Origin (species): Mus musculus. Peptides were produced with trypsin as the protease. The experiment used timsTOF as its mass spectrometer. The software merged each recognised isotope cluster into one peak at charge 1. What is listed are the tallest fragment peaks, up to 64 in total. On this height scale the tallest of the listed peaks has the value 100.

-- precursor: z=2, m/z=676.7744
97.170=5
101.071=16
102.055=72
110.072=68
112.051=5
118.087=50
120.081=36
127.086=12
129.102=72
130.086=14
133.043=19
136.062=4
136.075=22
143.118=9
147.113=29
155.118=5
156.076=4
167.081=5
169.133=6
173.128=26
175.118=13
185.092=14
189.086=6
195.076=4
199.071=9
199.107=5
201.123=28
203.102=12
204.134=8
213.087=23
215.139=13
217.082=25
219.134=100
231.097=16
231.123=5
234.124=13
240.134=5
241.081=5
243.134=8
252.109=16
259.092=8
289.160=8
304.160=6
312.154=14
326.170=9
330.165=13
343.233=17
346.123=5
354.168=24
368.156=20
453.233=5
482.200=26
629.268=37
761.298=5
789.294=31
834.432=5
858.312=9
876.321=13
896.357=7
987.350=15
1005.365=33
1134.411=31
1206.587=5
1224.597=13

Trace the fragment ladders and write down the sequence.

The 2+ precursor at m/z 676.7744 corresponds to a neutral mass of 1351.534 Da.

b fragments, read from the N-terminus, starting with one proton (1.007):
b2 231.097: +230.090 = maybe E + T, or M + V; order not shown
b3 368.156: +137.059 = H
b4 482.200: +114.044 = N
b5 629.268: +147.068 = F
b6 789.294: +160.026 = C(+57.02)
b7 876.321: +87.027 = S
b8 1005.365: +129.044 = E
b9 1134.411: +129.046 = E
What remains between the final b ion and the whole peptide (MH+, less water)? 200.12 = maybe L/I + S, or T + V; order not shown

From these steps alone: [230.090 Da]HNFC[+57.0215]SEE[200.12 Da].

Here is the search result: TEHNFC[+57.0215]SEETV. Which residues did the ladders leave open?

230.090 Da is TE, whose residues add up to 230.090.
200.12 Da is TV, whose residues add up to 200.116.
Calculated mass 1351.535 Da; observed 1351.534 Da.

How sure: almost certain, 99%
Peak labels:
102.055	Imm-E
110.072	Imm-H
118.087	y1+
120.081	Imm-F
133.043	Imm-C(cam)
189.086	int(SE-CO)
199.071	int(SE-H2O)
201.123	y2-H2O+
203.102	a2+
213.087	b2-H2O+
217.082	int(SE)
219.134	y2+
231.097	b2+
241.081	int(EE-H2O)
252.109	int(HN)
259.092	int(EE)
330.165	y3-H2O+
346.123	int(SEE)
368.156	b3+
482.200	b4+
629.268	b5+
761.298	a6+
789.294	b6+
858.312	b7-H2O+
876.321	b7+
987.350	b8-H2O+
1005.365	b8+
1134.411	b9+